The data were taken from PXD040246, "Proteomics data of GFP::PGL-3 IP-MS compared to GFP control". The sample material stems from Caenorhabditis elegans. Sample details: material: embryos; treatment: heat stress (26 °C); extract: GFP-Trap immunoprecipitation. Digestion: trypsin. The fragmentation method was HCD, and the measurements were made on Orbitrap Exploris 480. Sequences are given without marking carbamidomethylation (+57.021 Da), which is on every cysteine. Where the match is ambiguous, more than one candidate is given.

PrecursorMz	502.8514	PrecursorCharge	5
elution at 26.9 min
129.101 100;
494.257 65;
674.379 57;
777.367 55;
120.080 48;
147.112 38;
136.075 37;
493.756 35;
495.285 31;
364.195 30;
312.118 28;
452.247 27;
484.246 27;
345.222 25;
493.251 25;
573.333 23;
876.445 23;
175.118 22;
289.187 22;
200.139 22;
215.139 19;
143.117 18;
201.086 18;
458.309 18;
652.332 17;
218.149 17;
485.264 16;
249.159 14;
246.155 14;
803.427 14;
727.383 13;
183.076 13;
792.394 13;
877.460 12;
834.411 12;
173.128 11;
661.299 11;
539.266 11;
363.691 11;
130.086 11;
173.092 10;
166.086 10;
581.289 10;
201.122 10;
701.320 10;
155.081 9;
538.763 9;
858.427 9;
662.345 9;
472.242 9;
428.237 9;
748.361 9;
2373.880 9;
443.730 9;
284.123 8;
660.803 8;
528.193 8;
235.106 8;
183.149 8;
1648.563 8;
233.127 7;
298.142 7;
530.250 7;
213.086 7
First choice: KKPYIEDSDEDAKLPEAEYAAK (90%)
Modifications: none
Elemental formula: C111H172N26O40
Source protein: Ubiquitin carboxyl-terminal hydrolase (usp-4, V6CJY2)
Position in protein: 467-488
Protein's organism: Caenorhabditis elegans
Neutral mass: 2509.221 Da
Order taken from the database: P3-D9, E10-D11, A12-E16
Marked peaks: b2++ = 129.101; y1-NH3 = 130.086; immonium Y = 136.075; y1 = 147.112; y2-H2O = 200.139; y2-NH3 = 201.122; y2 = 218.149; y3 = 289.187; y4 = 452.247; b8-H2O++ = 472.242; b9-NH3++ = 530.250; b9++ = 538.763; b9++ isotope = 539.266; y5 = 581.289; y6 = 652.332; b11++ = 660.803; b11++ isotope = 661.299